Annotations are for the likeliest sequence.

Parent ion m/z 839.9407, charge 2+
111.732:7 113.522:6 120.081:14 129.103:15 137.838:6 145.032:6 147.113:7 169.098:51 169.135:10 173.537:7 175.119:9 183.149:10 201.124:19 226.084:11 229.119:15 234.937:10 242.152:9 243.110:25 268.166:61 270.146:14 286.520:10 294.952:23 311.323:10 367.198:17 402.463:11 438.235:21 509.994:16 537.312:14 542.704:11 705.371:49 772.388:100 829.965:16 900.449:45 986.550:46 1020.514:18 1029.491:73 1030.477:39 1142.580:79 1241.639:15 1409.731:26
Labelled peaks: 175.119: y1; 772.388: y6; 900.449: y7; 1029.491: y8; 1142.580: y9; 1241.639: y10; 1409.731: y12; 705.371: y12(2+); 270.146: b2; 367.198: b3; 438.235: b4; 537.312: b5; 986.550: b9-H2O; 242.152: a2; 169.098: PA internal; 268.166: PAV internal
Top candidate: (ac)-NIPAVIEQPLEEER
Estimated confidence: 99%
Calculated mass: 1677.8574 Da
Explained intensity: 66%
Observed mass: 1677.867 Da

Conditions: The sample material stems from Homo sapiens. Proteins were proteolysed with trypsin. Fragmentation | HCD.